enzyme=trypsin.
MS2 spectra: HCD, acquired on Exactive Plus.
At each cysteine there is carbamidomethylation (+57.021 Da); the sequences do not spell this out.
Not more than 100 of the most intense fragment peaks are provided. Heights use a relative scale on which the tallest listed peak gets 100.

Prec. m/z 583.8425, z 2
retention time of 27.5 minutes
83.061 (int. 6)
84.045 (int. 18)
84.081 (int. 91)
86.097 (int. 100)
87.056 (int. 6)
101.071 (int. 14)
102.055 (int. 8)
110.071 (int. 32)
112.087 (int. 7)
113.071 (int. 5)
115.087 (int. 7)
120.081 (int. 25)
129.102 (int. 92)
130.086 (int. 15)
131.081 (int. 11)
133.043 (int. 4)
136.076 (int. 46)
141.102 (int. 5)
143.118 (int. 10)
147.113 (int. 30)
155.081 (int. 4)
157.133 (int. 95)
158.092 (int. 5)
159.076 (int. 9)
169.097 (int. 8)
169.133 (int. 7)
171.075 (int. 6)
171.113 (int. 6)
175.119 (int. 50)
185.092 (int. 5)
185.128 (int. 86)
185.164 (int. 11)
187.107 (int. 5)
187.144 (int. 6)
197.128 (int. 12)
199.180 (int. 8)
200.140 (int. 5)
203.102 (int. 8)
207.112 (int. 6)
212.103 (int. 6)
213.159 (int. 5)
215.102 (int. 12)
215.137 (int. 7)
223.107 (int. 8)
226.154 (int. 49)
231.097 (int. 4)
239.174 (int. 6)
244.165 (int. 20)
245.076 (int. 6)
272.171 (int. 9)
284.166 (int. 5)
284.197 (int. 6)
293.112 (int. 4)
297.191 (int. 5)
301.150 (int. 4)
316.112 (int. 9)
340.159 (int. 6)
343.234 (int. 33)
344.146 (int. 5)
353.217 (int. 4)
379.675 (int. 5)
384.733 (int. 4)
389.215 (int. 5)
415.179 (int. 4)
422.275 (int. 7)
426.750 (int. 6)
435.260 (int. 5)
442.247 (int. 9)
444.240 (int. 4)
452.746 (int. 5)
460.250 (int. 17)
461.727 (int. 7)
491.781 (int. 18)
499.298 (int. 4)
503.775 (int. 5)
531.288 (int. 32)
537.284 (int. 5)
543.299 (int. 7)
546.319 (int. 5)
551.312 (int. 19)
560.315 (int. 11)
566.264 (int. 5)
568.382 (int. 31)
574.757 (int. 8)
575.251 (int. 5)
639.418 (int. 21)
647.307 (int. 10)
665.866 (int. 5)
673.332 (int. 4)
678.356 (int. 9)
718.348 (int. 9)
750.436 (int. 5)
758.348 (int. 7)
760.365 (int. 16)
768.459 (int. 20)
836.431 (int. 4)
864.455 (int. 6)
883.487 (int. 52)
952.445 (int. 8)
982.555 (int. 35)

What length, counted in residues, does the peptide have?
A total of 11 residues.

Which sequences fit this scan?
ALVDEAPKPVK
Assignment confidence: 98%
Other contenders: none

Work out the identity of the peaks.
84.045 -> imm. E-H2O; 84.081 -> imm. K-NH3; 86.097 -> imm. L/I; 102.055 -> imm. E; 129.102 -> y1-H2O; 130.086 -> y1-NH3; 147.113 -> y1; 157.133 -> a2; 185.128 -> b2; 284.197 -> b3; 297.191 -> internal APK; 316.112 -> internal DEA; 343.234 -> y3; 344.146 -> internal VDE; 384.733 -> y7++; 415.179 -> internal VDEA; 422.275 -> internal PKPV; 442.247 -> y8++; 452.746 -> b9-NH3++; 491.781 -> y9++; 568.382 -> y5; 639.418 -> y6; 768.459 -> y7; 883.487 -> y8; 982.555 -> y9

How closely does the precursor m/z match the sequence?
With a calculated m/z of 583.8426, the error comes to -0.2 ppm.

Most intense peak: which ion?
The m/z 86.097 peak is imm. L/I, meaning the immonium ion of leucine or isoleucine.

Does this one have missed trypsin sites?
No site was missed.

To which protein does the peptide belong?
Large ribosomal subunit protein bL12 (rplL, Q2RFN8), residues 91 to 101 (shared; other genes: 1).